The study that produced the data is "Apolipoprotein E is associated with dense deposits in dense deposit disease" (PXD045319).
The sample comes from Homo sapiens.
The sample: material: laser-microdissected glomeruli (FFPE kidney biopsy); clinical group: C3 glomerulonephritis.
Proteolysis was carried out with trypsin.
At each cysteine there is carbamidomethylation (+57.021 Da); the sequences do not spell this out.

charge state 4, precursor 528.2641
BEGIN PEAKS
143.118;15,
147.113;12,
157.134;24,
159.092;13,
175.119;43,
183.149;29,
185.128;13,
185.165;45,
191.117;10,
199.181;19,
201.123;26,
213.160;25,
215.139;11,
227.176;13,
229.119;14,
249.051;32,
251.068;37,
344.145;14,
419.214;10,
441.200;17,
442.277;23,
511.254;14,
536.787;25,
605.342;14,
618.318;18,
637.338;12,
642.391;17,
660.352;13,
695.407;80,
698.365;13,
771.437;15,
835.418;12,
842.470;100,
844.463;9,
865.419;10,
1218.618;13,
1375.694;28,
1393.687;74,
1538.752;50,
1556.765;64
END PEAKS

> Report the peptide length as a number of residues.
It contains 17 residues.

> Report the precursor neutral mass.
Neutral mass: 2109.027 Da; formula: (m/z − 1.00728) × 4.

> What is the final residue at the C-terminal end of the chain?
Arginine (R).

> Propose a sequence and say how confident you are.
IDDPIYGTYYVDHINRR
Est. probability: 0.99
Next best: nothing close

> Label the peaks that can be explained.
175.119: y1
695.407: y5
536.787: y8²⁺
618.318: y9²⁺
1393.687: y11
1556.765: y12
835.418: y13²⁺
229.119: b2
344.145: b3
441.200: b4
1375.694: y11-H2O
1538.752: y12-H2O
201.123: a2

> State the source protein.
Membrane-associated guanylate kinase, WW and PDZ domain-containing protein 2 (MAGI2, Q86UL8), residues 357 to 373.

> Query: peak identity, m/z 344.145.
Ion: b3. m/z: 344.145. Corresponds to the first 3 residues (IDD), charge 1+.